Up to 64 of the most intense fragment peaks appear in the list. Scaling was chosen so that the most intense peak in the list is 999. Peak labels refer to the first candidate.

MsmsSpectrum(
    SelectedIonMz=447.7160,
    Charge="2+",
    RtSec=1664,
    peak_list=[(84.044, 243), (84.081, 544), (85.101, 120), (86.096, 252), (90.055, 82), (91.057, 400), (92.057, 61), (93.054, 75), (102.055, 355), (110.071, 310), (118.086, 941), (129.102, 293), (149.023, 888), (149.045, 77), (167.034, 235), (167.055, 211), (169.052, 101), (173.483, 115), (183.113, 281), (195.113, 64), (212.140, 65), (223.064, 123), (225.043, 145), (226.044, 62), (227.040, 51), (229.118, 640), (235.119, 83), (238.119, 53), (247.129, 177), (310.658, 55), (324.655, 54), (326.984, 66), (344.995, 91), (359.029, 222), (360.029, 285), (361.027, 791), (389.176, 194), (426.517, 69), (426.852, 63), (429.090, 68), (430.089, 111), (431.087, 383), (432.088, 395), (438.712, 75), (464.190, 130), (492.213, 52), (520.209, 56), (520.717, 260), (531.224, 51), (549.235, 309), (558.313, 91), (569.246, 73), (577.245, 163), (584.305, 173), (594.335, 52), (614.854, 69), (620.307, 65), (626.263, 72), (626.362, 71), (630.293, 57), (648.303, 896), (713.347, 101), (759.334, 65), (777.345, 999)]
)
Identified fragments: 118.086 = y1; 247.129 = y2; 492.213 = b4; 549.235 = b5; 648.303 = b6; 324.655 = b6 2+; 777.345 = b7; 389.176 = b7 2+; 229.118 = y2-H2O; 212.140 = b2-CH4SO; 531.224 = b5-H2O; 584.305 = b6-CH4SO; 630.293 = b6-H2O; 713.347 = b7-CH4SO; 759.334 = b7-H2O; 620.307 = a6; 438.712 = prec-H2O 2+; 84.044 = imm E-H2O; 84.081 = imm K-NH3; 102.055 = imm E
Peptide: KM(ox)DTGVEV (very strong, 99%)
PTMs: oxidation on M2
Backbone bonds with an ion: 4 of 7
Protein: Exosome complex component RRP45 (EXOSC9, Q06265)
Position in protein: 372-379
Taxon: Homo sapiens
Order not fixed by the main ion series: K1-T4

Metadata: The sample was sourced from Homo sapiens. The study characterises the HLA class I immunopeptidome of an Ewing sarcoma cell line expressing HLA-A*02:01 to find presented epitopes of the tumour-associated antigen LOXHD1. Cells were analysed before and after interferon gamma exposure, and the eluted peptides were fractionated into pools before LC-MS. Conditions of this sample: run type: fraction series; strain: SK-N-MC expressing HLA-A*02:01; material: cells; health: Ewing sarcoma; treatment: interferon gamma; dose: 100 IU/mL; time: 24 h; extract: HLA class I peptides (bb7.2 immunoprecipitation); fraction: 3. No protease was added before measurement. Run on Orbitrap Fusion, fragmented with HCD.